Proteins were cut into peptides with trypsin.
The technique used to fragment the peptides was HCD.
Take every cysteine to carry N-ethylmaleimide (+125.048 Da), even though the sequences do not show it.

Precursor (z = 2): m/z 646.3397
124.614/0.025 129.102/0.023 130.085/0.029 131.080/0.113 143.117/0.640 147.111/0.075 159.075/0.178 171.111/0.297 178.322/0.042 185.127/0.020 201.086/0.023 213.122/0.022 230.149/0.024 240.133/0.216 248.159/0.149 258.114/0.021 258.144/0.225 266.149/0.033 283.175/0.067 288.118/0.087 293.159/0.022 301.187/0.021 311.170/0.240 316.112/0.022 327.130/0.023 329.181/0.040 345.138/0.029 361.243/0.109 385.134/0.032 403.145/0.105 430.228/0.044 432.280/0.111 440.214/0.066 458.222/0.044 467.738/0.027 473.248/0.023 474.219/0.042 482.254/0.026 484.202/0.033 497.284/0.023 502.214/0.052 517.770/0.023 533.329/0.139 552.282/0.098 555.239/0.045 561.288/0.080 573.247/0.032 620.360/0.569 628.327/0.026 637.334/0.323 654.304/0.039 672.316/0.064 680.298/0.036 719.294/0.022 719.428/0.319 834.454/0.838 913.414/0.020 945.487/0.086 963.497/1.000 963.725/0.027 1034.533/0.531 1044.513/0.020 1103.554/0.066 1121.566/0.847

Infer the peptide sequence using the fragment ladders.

Precursor (2+) at m/z 646.3397: neutral mass 1290.665 Da.

In the y series, reading runs from the C-terminus and begins at water plus a proton (19.018):
y1 147.111: +128.093 = K
y2 248.159: +101.048 = T
y3 361.243: +113.084 = L/I
y4 432.280: +71.037 = A
y5 533.329: +101.049 = T
y6 620.360: +87.031 = S
y7 719.428: +99.068 = V
y8 834.454: +115.026 = D
y9 963.497: +129.043 = E
y10 1034.533: +71.036 = A
y11 1121.566: +87.033 = S
The last y ion falls 170.11 short of MH+, which corresponds to tentatively A + V, or G + L/I, order unknown

b ions: N-terminus first, starting mass one proton (1.007):
b2 171.111: +170.104 = tentatively A + V, or G + L/I, order unknown
b3 258.144: +87.033 = S
b4 329.181: +71.037 = A
b5 458.222: +129.041 = E
b6 573.247: +115.025 = D
b7 672.316: +99.069 = V
b? 1044.513: +372.197 = residues not identified by this step
Spacing between the final b ion and MH+ minus water: 229.15 = tentatively K + T, order unknown

From these steps alone: [170.104]SAEDVSTALTK. L stands for leucine or isoleucine, which have the same mass.

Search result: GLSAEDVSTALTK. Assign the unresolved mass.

170.104: GL, 170.106 by calculation
Its calculated mass is 1290.667 Da, and the precursor gives 1290.665.

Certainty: 0.99
Marked peaks: 129.102 y(1)-18; 130.085 y(1)-17; 131.080 internal-SA-28; 143.117 a(2); 147.111 y(1); 159.075 internal-SA; 171.111 b(2); 185.127 internal-AL; 201.086 internal-AE; 230.149 a(3); 240.133 b(3)-18; 248.159 y(2); 258.144 b(3); 288.118 internal-SAE; 301.187 a(4); 311.170 b(4)-18; 316.112 internal-AED; 329.181 b(4); 361.243 y(3); 403.145 internal-SAED; 430.228 a(5); 432.280 y(4); 440.214 b(5)-18; 458.222 b(5); 473.248 y(9)-18^2+; 482.254 y(9)^2+; 517.770 y(10)^2+; 533.329 y(5); 552.282 y(11)-18^2+; 555.239 b(6)-18; 561.288 y(11)^2+; 573.247 b(6); 620.360 y(6); 637.334 precursor-18^2+; 654.304 b(7)-18; 672.316 b(7); 719.428 y(7); 834.454 y(8); 913.414 b(10)-18; 945.487 y(9)-18; 963.497 y(9); 1034.533 y(10); 1044.513 b(11); 1103.554 y(11)-18; 1121.566 y(11)